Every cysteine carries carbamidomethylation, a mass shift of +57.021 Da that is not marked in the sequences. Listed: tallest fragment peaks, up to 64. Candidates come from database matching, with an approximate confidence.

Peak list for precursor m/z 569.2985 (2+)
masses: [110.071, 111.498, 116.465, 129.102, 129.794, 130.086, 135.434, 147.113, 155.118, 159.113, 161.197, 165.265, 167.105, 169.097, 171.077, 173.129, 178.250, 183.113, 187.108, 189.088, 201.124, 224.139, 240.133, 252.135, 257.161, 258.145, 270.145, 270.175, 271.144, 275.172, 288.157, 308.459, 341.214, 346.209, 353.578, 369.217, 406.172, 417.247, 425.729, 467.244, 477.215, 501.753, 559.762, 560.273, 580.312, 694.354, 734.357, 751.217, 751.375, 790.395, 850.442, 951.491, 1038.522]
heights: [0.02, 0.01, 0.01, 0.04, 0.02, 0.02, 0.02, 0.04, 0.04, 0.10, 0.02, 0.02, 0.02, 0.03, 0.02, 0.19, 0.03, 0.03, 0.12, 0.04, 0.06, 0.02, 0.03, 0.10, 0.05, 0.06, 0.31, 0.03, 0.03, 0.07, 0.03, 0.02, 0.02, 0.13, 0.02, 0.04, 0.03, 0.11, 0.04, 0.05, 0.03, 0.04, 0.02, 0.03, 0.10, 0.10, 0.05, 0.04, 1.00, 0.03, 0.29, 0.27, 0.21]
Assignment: VSTVGNYAAQK (prob. 99%)
PTMs: none; Chemical formula: C49H80N14O17; Monoisotopic mass: 1136.5826 Da; Precursor error: -0.1 ppm; Intensity explained: 83%; Backbone bonds with an ion: 10 of 10; Residues whose order the peaks leave open: none
Annotated peaks:
y1	147.11
y2	275.17
y3	346.21
y4	417.25
y5	580.31
y6	694.35
y7	751.38
y8	850.44
y8^2	425.73
y9	951.49
y10	1038.52
b2	187.11
b3	288.16
y1-18	129.10
y1-17	130.09
y2-18	257.16
y2-17	258.15
y9-18^2	467.24
b2-18	169.10
b3-18	270.15
b4-18	369.22
a2	159.11
ST-18 internal	171.08
TV-28 internal	173.13
TV-18 internal	183.11
ST internal	189.09
TV internal	201.12
GNYA internal	406.17

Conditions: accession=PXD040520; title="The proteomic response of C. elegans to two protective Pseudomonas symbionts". Taxon: Caenorhabditis elegans. Sample conditions: material: whole body; genotype: wild type; treatment: Escherichia coli OP50 (control); time: 12 h post L4 (young adult); medium: peptone-free medium plates. Proteins were subjected to digestion with trypsin. Spectra from Orbitrap Fusion Lumos, fragmentation method HCD.